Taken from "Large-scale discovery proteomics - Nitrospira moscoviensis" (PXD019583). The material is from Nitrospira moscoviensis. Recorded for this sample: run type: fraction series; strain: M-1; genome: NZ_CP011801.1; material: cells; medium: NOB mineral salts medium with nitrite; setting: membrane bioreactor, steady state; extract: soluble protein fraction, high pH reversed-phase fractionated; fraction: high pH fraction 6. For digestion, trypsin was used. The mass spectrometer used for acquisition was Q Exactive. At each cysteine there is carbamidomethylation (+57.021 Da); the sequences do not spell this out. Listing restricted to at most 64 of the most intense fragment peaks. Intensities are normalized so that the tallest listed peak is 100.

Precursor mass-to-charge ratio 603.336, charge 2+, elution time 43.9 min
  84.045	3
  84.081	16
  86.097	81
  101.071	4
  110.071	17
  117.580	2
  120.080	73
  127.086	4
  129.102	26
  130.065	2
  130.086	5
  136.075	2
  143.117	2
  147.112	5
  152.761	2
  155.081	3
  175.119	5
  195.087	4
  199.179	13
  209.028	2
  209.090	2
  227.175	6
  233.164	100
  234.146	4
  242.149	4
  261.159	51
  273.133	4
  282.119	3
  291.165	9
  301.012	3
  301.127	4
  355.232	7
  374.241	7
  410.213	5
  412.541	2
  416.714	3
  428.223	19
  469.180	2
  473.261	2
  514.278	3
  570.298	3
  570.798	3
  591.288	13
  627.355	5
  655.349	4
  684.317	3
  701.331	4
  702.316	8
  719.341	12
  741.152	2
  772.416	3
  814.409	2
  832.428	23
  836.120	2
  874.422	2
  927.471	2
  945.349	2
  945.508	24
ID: FIILQYHGSK 99%
Molecular formula: C58H88N14O14
Theoretical neutral mass: 1204.6604 Da
Share of listed intensity explained: 89%
Cleavages seen: 8 of 9
Organism: Nitrospira moscoviensis
Measured neutral mass: 1204.657 Da
Stretches of unproven order: F1-I2
Fragment annotation: 84.045 = imm. Q-NH3; 84.081 = imm. K-NH3; 86.097 = imm. L/I; 101.071 = imm. Q; 110.071 = imm. H; 120.080 = imm. F; 129.102 = y1-H2O; 130.086 = y1-NH3; 136.075 = imm. Y; 147.112 = y1; 195.087 = internal-HG; 199.179 = internal-II-CO; 227.175 = internal-II; 233.164 = a2; 234.146 = y2; 242.149 = internal-LQ; 261.159 = b2; 273.133 = internal-YH-CO; 282.119 = internal-HGS; 291.165 = y3; 301.127 = internal-YH; 355.232 = internal-ILQ; 374.241 = b3; 410.213 = y4-H2O; 416.714 = y7^2; 428.223 = y4; 473.261 = y8^2; 591.288 = y5; 701.331 = y6-H2O; 702.316 = y6-NH3; 719.341 = y6; 814.409 = y7-H2O; 832.428 = y7; 945.508 = y8